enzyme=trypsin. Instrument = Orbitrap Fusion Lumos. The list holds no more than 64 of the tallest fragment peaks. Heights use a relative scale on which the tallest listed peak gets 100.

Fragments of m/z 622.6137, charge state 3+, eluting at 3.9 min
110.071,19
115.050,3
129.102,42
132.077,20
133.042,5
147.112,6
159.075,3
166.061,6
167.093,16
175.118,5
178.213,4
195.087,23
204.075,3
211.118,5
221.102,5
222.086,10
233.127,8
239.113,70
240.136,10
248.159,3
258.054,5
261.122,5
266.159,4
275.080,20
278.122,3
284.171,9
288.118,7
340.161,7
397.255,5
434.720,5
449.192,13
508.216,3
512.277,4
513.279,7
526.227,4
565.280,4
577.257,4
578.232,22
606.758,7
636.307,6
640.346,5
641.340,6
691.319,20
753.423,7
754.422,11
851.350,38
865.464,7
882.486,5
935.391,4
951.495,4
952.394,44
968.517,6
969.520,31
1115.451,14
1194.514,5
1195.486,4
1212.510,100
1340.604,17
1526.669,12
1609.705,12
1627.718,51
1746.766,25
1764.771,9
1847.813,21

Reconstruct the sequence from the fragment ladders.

The precursor sits at m/z 622.6137 with charge 3+, so the neutral mass is 1864.819 Da.

y ladder, starting at 19.018 for water plus a proton, read from the C-terminus:
y1 175.118: +156.100 = R
y3 449.192: +274.074 = a gap consistent with C(+57.02) + N
y4 578.232: +129.040 = E
y5 691.319: +113.087 = L/I
y6 851.350: +160.031 = C(+57.02)
y7 952.394: +101.044 = T
y8 1115.451: +163.057 = Y
y9 1212.510: +97.059 = P
y10 1340.604: +128.094 = K
y? 1526.669: +186.065 = a gap consistent with W, or A + D, or E + G
y? 1627.718: +101.049 = T
y? 1764.771: +137.053 = H
Going from the last y ion to the whole peptide (MH+): 101.06 = T

b-ion ladder, read starting at the N-terminus, from a single proton (1.007):
b2 239.113: +238.106 = a gap consistent with H + T
b3 340.161: +101.048 = T
b? 526.227: +186.066 = a gap consistent with W, or A + D, or E + G

These steps get as far as THT<gap 186.066>KPYTC(+57.02)LE<gap 274.074>R, leaving the gaps open. Leu and Ile weigh the same, so both are written L.

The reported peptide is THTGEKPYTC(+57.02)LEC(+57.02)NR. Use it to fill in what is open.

- GE: calculated 186.064, observed 186.066
- C(+57.02)N: calculated 274.074, observed 274.074
Peptide mass: 1864.820 Da (calculated).

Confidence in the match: near certain
Peaks accounted for: 110.071 = imm. H | 133.042 = imm. C(cam) | 159.075 = internal TG | 175.118 = y1 | 211.118 = a2 | 221.102 = b2-H2O | 233.127 = internal PY-CO | 239.113 = b2 | 261.122 = internal PY | 275.080 = internal C(+57.02)N | 288.118 = internal TGE | 340.161 = b3 | 449.192 = y3 | 508.216 = b5-H2O | 526.227 = b5 | 578.232 = y4 | 606.758 = y9^2+ | 636.307 = b6-H2O | 691.319 = y5 | 851.350 = y6 | 952.394 = y7 | 1115.451 = y8 | 1195.486 = y9-NH3 | 1212.510 = y9 | 1340.604 = y10 | 1526.669 = y12 | 1609.705 = y13-H2O | 1627.718 = y13 | 1746.766 = y14-H2O | 1764.771 = y14